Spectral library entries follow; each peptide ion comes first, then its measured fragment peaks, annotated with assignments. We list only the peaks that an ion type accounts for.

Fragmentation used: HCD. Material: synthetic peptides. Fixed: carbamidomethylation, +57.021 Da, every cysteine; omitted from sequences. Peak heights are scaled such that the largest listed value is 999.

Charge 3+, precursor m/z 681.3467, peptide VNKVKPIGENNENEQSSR
'175.119': 47 [y(1)] | '197.092': 72 [b(2)-NH3] | '214.118': 167 [b(2)] |
'243.145': 98 [int NK] | '262.151': 61 [y(2)] | '325.185': 61 [b(3)-NH3] |
'342.214': 140 [b(3)] | '349.183': 190 [y(3)] | '423.273': 51 [b(4)-H2O] |
'441.282': 245 [b(4)] | '477.241': 271 [y(4)] | '483.292': 50 [b(9) 2+] |
'540.315': 70 [b(10) 2+] | '569.376': 87 [b(5)] | '597.337': 136 [b(11) 2+] |
'606.282': 266 [y(5)] | '610.312': 95 [y(16) 3+] | '648.324': 215 [y(17) 3+] |
'653.347': 84 [b(12)-NH3 2+] | '661.856': 177 [b(12) 2+] | '675.347': 118 [precursor-H2O 3+] |
'675.672': 999 [precursor-NH3 3+] | '703.302': 53 [y(6)-NH3] | '720.326': 725 [y(6)] |
'728.817': 132 [y(13)-NH3 2+] | '737.332': 426 [y(13) 2+] | '779.512': 77 [b(7)] |
'783.403': 62 [b(14) 2+] | '792.869': 134 [y(14)-NH3 2+] | '801.380': 297 [y(14) 2+] |
'831.359': 69 [y(7)-H2O] | '842.399': 131 [y(15)-NH3 2+] | '849.366': 269 [y(7)] |
'850.912': 339 [y(15) 2+] | '906.447': 182 [y(16)-NH3 2+] | '914.960': 458 [y(16) 2+] |
'963.419': 206 [y(8)] | '971.989': 73 [y(17) 2+] | '972.488': 118 [y(17) 2+ iso1] |
'1077.454': 122 [y(9)] | '1079.626': 68 [b(10)] | '1263.508': 94 [y(11)]
Estimated confidence: 0.99